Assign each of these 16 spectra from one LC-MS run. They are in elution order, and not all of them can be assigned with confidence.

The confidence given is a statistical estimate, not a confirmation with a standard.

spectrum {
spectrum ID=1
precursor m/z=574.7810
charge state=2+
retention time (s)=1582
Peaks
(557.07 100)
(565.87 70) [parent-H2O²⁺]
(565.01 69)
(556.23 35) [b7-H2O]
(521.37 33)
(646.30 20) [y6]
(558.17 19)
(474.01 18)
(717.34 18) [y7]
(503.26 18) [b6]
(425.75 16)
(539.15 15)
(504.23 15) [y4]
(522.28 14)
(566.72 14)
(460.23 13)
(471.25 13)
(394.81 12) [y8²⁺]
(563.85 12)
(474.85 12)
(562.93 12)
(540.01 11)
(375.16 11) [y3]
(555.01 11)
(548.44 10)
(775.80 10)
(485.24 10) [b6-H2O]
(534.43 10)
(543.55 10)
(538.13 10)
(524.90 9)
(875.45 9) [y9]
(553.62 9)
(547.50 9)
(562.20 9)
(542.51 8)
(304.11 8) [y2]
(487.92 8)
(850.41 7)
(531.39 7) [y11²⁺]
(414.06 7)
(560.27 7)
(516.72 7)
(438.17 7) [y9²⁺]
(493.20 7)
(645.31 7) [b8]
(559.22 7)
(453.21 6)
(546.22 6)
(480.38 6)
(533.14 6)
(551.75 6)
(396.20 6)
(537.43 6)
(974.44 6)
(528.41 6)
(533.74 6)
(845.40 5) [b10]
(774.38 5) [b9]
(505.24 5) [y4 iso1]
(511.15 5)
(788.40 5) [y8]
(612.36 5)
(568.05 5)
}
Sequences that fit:
* SSVSAAAAEAER	99%

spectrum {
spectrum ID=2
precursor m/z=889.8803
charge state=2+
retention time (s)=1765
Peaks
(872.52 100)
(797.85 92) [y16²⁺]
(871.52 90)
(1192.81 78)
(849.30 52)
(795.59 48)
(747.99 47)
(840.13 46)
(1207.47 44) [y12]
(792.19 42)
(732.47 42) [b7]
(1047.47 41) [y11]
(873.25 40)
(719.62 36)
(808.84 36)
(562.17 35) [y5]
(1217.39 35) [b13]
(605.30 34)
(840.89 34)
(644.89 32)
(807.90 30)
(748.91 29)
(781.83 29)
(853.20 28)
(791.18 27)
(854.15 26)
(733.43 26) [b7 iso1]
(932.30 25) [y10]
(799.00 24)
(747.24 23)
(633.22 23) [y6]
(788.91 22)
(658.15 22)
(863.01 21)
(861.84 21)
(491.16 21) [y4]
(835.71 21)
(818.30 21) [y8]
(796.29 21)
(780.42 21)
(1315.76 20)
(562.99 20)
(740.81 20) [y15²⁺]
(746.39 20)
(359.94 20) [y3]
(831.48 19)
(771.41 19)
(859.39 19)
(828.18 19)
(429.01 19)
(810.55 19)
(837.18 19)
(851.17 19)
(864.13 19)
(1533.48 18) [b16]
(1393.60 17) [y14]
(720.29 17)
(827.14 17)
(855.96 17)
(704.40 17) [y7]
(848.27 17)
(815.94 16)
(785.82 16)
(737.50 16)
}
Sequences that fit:
* AINSGEC[+57.0215]N[+0.9840]GGNAAAMNAR	95%

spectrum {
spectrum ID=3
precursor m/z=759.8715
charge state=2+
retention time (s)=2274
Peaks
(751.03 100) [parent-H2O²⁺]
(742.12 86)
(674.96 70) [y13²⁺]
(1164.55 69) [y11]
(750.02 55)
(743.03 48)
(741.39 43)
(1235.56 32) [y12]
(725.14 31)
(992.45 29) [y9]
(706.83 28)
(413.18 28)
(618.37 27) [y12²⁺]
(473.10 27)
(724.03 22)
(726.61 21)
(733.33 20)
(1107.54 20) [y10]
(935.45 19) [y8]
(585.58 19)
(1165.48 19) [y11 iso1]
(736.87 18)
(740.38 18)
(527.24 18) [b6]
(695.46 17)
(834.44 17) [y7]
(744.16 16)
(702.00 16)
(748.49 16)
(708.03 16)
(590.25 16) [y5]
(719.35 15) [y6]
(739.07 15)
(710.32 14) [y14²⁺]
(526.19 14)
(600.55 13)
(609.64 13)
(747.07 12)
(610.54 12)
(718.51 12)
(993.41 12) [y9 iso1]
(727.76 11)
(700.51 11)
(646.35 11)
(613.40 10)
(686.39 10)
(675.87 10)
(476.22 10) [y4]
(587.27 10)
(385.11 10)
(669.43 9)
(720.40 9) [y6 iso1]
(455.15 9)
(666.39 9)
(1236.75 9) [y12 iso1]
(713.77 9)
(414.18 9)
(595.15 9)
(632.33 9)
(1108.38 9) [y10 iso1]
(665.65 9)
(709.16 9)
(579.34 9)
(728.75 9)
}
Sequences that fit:
* VAIAGN[+0.9840]GTDENSLTR	98%

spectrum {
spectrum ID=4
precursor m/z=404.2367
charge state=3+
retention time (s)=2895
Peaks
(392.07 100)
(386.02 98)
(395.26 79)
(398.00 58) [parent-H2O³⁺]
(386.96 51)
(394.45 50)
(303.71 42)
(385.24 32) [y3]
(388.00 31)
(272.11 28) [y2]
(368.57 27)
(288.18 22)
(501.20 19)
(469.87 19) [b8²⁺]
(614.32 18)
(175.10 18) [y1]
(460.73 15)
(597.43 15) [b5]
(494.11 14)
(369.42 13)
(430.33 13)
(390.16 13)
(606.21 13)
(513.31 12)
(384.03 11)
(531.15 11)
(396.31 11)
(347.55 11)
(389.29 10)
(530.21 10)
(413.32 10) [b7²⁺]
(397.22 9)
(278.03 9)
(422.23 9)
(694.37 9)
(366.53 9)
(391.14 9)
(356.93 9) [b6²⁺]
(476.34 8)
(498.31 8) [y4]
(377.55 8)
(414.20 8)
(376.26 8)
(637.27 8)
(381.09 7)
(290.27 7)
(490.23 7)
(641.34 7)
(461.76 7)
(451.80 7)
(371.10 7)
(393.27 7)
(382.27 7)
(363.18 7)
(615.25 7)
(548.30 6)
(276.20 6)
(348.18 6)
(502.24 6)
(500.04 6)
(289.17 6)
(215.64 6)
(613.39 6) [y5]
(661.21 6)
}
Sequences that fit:
* ERLPTDLLPR with an M+1 precursor	95%

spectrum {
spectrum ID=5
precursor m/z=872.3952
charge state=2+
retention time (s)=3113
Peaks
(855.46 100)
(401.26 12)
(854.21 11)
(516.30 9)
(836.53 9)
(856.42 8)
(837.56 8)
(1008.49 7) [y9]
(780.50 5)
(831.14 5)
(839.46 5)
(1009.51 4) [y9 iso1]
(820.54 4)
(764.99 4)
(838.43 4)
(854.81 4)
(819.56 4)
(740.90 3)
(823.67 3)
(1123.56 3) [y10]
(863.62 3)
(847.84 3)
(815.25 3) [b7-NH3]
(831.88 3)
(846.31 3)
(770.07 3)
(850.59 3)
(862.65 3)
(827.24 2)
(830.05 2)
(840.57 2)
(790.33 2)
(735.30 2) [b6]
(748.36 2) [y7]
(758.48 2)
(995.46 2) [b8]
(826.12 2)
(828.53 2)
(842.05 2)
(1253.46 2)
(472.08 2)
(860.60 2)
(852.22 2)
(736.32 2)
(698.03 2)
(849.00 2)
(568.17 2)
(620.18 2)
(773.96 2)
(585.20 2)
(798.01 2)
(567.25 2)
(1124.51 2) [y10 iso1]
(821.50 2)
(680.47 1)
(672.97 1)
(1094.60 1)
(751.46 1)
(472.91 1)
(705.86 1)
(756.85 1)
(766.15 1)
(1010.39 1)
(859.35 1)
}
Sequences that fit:
* SQFQEDPYGC[+57.0215]VGSLR with an M+1 precursor	45%

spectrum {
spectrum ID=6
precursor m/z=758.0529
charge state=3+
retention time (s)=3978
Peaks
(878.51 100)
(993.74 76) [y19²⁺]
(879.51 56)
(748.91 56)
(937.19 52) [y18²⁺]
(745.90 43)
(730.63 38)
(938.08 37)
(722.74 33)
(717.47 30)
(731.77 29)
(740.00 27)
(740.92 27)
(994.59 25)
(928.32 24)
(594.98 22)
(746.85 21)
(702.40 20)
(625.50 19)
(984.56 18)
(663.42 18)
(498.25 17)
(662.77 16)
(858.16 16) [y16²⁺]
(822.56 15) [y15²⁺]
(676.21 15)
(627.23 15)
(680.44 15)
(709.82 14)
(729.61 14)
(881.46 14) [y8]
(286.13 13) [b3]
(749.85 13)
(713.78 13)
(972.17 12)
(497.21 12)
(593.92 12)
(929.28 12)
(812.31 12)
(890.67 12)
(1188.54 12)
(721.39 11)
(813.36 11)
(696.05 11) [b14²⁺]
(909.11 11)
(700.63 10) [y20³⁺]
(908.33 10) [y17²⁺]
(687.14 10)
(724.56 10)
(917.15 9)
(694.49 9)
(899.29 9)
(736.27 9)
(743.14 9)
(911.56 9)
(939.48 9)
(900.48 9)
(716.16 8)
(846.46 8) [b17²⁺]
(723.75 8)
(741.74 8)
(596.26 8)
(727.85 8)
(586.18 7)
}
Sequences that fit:
* DGIIGTANAPIHMVTAETGQFK with an M+1 precursor	90%

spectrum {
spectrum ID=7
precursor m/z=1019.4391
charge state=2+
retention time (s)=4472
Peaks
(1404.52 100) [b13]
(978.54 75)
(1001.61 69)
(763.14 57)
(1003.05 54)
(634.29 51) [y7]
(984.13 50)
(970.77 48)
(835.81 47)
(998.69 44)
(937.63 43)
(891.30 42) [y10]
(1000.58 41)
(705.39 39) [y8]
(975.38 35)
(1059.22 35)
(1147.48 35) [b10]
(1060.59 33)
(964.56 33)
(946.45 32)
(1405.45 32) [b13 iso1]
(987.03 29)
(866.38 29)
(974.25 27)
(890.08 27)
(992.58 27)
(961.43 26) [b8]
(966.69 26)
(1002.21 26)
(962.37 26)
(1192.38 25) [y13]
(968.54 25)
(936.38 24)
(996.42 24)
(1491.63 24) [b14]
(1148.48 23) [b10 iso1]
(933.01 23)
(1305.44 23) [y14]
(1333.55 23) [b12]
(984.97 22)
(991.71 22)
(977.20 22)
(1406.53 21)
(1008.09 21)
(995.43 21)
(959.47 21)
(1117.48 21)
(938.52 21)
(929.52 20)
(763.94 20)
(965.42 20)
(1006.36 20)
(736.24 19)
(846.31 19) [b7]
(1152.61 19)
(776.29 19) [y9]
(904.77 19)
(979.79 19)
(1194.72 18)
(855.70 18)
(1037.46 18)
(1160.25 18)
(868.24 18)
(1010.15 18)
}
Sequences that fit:
* MPEDLFLDDADAASGNSAAQ	90%

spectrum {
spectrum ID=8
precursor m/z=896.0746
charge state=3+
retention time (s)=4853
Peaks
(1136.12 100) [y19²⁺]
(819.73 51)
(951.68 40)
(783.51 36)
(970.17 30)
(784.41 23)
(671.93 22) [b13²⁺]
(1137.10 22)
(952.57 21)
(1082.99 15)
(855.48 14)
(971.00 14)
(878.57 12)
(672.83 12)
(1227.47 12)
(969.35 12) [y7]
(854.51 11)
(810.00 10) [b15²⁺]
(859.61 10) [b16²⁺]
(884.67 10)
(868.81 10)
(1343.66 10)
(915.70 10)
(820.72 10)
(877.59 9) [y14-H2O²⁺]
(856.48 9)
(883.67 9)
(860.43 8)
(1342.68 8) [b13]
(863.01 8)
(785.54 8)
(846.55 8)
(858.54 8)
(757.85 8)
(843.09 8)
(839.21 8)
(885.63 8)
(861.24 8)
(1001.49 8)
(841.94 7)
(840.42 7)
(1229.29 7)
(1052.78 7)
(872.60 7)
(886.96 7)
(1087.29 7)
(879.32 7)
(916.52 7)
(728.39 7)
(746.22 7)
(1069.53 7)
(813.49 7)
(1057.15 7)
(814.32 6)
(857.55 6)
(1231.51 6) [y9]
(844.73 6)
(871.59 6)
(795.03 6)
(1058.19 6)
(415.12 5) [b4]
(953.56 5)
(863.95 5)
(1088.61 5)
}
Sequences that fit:
* SNNVSAVNEALNELYVEEEDYER	85%

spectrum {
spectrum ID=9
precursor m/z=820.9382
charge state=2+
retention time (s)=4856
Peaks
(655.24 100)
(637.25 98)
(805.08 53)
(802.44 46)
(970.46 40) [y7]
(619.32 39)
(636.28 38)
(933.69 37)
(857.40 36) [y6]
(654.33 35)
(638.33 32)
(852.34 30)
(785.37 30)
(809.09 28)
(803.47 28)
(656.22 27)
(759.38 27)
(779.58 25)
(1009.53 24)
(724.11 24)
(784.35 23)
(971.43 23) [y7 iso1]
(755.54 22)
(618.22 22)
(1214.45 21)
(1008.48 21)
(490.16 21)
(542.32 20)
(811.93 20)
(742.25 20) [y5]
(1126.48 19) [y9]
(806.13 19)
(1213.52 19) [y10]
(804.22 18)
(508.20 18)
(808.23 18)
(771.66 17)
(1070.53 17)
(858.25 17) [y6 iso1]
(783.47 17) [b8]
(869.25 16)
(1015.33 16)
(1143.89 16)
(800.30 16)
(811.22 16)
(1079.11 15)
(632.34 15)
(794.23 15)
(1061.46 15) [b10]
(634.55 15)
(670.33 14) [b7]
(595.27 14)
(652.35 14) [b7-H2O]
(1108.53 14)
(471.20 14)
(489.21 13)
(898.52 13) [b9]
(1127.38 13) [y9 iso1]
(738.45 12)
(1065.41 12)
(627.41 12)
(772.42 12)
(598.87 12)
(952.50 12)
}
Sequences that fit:
* LSLLSGVLDYEQFR with an M+1 precursor	80%

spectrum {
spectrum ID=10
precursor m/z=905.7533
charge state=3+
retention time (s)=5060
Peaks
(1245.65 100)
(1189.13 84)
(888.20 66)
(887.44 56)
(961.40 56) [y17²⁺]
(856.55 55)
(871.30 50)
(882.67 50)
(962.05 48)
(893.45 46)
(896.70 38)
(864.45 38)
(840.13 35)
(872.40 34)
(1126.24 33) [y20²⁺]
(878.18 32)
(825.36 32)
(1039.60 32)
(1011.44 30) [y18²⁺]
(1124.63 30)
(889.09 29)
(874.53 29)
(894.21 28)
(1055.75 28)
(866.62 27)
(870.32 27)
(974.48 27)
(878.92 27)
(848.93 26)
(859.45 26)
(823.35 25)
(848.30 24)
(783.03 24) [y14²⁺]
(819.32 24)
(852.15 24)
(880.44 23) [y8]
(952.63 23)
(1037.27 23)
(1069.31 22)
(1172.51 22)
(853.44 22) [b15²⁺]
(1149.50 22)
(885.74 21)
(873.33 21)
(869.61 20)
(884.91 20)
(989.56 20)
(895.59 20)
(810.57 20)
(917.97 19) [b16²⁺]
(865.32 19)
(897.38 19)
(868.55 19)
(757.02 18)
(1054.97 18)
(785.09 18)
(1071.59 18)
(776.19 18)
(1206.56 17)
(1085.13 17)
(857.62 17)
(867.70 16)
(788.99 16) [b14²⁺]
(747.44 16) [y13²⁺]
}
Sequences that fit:
* ESSC[+57.0215]DDVEIDAILEEEEALIAAHR with an M+1 precursor	90%

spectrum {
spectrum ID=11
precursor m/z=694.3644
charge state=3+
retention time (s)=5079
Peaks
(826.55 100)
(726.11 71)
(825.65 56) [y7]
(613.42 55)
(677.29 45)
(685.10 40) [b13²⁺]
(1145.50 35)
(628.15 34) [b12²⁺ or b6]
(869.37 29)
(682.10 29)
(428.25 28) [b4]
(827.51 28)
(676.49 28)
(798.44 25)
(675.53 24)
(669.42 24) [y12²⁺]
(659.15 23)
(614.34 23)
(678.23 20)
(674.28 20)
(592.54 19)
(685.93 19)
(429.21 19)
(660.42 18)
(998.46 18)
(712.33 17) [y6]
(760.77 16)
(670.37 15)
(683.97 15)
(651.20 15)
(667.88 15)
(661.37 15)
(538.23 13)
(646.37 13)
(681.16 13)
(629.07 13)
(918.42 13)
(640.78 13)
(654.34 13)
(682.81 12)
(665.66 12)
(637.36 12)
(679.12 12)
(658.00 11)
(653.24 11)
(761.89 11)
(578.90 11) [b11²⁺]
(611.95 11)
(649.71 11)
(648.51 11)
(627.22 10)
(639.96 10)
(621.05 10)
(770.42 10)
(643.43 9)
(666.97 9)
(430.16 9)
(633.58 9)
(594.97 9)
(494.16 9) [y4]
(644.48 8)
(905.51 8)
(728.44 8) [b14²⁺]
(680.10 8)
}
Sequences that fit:
* TTKPSLDLANDVLSMFTAR with an M+1 precursor	95%

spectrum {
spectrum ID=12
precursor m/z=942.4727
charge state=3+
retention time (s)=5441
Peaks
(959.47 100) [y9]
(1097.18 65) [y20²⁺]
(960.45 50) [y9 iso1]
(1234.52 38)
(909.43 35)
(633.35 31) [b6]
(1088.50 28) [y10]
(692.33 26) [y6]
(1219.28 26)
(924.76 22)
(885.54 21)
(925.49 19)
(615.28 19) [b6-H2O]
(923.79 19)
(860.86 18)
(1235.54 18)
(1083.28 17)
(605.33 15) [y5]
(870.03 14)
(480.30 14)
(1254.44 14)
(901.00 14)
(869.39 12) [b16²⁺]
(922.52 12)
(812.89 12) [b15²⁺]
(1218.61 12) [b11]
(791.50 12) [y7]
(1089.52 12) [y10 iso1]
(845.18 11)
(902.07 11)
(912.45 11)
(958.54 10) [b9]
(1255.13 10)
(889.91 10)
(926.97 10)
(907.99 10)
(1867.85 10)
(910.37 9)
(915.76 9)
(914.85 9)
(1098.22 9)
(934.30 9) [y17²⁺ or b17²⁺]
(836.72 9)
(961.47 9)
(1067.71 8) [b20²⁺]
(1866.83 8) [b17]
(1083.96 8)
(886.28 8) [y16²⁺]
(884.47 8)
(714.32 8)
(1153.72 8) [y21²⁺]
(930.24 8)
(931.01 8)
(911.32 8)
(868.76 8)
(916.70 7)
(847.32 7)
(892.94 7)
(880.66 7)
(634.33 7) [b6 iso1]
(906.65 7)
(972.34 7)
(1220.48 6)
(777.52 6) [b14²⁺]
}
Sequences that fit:
* VATFTLPDLPYDYGALEPAVSGEIMR	90%

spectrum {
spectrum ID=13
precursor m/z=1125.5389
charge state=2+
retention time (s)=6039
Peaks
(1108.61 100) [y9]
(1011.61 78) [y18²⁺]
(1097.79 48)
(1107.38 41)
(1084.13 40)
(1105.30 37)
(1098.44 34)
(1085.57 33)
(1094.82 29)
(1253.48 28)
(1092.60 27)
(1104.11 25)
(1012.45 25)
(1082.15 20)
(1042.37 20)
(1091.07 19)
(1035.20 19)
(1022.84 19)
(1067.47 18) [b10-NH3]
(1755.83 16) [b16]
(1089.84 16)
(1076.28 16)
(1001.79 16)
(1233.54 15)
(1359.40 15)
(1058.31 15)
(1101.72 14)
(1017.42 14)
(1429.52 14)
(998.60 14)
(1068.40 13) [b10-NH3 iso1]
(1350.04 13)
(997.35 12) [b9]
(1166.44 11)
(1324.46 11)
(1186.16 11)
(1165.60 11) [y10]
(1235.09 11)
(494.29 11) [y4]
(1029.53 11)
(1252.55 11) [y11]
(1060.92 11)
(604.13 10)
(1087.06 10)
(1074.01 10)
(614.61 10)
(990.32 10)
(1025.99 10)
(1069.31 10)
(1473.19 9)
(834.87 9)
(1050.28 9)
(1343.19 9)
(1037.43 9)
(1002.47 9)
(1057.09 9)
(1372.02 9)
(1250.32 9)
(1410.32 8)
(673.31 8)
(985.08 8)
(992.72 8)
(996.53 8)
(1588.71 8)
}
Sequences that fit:
* NLPSELDDISGWAEDLFTAR with an M+1 precursor	45%

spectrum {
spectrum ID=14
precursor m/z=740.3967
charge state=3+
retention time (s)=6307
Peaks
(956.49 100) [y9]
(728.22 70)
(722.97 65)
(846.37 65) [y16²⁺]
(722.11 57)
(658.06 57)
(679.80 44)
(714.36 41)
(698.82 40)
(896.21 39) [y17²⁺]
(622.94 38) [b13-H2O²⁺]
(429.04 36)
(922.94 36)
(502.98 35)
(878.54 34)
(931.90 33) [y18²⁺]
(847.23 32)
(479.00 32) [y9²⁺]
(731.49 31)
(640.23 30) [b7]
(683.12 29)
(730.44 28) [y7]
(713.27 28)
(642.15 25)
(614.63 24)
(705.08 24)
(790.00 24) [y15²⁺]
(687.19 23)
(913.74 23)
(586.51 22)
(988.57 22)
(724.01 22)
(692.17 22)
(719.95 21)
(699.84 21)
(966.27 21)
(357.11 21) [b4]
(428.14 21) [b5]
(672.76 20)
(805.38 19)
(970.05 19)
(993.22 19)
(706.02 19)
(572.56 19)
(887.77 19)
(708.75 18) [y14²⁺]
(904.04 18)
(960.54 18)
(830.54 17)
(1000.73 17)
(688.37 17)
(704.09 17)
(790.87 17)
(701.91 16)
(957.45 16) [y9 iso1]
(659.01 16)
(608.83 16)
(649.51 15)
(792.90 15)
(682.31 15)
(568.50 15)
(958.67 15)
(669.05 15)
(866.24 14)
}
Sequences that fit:
* DGALAVLYSLASTPELAWAAAK with an M+1 precursor	55%

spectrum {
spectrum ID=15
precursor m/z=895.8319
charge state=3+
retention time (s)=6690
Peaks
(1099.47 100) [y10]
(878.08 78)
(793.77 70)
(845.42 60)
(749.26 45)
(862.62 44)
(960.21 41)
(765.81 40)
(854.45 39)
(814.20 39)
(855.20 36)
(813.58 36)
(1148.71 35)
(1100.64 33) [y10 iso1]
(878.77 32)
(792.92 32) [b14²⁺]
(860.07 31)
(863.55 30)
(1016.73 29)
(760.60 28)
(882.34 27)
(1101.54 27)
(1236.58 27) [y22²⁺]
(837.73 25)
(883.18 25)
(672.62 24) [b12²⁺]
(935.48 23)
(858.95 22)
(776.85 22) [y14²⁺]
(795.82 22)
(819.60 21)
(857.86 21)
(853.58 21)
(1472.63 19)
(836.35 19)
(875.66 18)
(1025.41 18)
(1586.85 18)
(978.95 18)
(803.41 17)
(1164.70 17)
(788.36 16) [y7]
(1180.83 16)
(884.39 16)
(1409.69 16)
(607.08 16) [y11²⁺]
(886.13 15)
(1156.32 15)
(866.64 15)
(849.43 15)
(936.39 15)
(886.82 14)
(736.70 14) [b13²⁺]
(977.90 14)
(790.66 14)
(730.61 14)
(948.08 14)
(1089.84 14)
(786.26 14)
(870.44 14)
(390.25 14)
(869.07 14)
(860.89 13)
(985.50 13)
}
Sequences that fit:
* LVFEPFGLVELVQLPVDPLTGLC[+57.0215]K with an M+2 precursor	55%

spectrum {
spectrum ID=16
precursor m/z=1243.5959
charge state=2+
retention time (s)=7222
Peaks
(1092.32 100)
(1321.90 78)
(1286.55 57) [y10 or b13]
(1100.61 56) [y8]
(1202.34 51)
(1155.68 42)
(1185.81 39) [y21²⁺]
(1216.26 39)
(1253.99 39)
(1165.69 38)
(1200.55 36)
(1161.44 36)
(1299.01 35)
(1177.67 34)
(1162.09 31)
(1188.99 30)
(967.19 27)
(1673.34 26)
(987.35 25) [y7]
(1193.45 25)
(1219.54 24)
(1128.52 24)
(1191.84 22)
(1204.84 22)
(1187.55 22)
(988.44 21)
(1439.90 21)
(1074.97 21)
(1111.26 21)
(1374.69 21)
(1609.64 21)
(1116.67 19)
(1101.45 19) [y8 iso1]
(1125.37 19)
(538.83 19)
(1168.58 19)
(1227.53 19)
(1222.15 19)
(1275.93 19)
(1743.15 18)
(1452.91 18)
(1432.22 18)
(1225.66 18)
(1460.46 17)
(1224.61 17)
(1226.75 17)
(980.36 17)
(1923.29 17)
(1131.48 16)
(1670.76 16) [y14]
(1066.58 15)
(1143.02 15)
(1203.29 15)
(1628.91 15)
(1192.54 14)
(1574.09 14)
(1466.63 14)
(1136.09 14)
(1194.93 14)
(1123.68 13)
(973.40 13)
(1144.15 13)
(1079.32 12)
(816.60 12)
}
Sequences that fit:
* DLLDASTVAEAISVISC[+57.0215]WYEDK with an M+1 precursor	50%
* RTGGAEMLSPDTAGRQNGQGNNVR	10%
The fragments do not clearly separate these candidates.

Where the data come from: The proteins had been digested by trypsin. Frag. method: CID. The fragment scans are low resolution (about ±0.5 m/z).